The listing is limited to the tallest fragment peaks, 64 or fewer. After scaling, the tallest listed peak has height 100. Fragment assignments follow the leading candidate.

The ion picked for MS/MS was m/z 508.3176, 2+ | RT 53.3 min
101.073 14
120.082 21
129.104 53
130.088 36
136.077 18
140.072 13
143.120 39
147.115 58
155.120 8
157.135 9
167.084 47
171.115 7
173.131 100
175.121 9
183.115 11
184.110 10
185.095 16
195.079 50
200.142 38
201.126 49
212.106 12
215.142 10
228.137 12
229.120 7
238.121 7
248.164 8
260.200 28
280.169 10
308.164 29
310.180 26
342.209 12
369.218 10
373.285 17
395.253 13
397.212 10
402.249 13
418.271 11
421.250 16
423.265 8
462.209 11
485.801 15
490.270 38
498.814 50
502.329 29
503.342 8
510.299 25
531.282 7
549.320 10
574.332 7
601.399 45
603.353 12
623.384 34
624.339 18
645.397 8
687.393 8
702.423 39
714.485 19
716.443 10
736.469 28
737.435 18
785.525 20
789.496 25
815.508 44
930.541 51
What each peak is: none made
Possible peptides: no reliable match

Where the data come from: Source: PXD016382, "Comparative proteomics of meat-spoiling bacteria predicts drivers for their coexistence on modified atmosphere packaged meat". Sample details: material: bacterial cells; medium: meat simulation medium; time: exponential growth phase. The digesting enzyme was trypsin. These are HCD spectra acquired on Q Exactive HF-X.